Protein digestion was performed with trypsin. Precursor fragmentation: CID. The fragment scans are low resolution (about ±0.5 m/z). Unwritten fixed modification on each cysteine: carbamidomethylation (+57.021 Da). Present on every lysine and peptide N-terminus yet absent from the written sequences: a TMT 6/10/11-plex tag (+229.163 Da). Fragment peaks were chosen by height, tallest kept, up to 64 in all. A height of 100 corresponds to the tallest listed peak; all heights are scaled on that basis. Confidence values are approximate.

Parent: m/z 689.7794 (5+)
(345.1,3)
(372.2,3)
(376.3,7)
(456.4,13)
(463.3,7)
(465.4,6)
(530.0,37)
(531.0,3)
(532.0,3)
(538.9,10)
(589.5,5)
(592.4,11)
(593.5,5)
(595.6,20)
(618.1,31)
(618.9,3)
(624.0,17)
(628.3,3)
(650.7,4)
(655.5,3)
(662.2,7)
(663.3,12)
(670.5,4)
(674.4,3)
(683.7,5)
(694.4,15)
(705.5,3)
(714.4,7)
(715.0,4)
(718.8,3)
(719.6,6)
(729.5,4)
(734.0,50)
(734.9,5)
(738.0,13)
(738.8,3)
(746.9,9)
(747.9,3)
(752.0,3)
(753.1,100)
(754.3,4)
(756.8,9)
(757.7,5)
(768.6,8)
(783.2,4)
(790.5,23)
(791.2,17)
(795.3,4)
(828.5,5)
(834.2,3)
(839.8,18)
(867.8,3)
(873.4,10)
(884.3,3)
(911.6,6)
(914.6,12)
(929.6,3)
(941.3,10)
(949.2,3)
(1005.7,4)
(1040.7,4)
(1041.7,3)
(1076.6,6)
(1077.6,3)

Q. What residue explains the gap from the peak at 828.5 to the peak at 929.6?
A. The interval measures 101.1 and matches threonine (T), residue mass 101.0.

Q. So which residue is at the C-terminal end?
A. It is lysine (K).

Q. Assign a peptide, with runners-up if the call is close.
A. LAAEDVTFIGPDTHAIQAMGDKIESK, 0.99

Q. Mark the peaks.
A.
376.3,y(1)
463.3,y(2)
538.9,b(8)(2+)
592.4,y(3)
593.5,y(3)+i
595.6,b(9)(2+)
618.1,y(7)(2+)
624.0,b(10)(2+) or y(13)-17(3+)
663.3,y(14)(3+)
705.5,y(4)
729.5,b(5)
734.0,y(16)(3+)
753.1,y(17)(3+)
790.5,y(18)(3+)
828.5,b(6)
873.4,y(20)(3+)
914.6,b(22)(3+)
929.6,b(7)
941.3,b(16)(2+)
1040.7,b(18)(2+)
1076.6,b(8)
1077.6,b(8)+i